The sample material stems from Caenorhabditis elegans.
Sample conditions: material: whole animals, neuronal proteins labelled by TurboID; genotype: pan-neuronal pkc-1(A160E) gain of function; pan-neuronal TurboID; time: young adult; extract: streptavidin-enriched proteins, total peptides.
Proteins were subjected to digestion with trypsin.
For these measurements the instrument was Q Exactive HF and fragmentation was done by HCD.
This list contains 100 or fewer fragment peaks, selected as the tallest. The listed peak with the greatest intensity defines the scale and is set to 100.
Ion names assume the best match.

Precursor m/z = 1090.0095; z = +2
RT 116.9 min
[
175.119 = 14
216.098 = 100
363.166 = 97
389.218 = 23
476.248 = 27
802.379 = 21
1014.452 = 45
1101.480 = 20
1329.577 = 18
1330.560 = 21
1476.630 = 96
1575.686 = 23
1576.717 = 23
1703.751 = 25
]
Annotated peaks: 175.119 is y1 | 802.379 is y6 | 1014.452 is y8 | 1101.480 is y9 | 1329.577 is y11 | 1476.630 is y12 | 1575.686 is y13 | 1703.751 is y14 | 216.098 is b2 | 363.166 is b3 | 476.248 is b4 | 389.218 is internal-QFL
Top hit: SQFLQVFNNSPDETAYYR
Assignment confidence: 0.99
Other contenders: none close
Theoretical neutral mass: 2178.0018 Da
Precursor error: +1.2 ppm
Backbone bonds with an ion: 10 of 17
Precursor neutral mass: 2178.004 Da
Order not shown by the fragments: S1-Q2, P11-D12, E13-Y17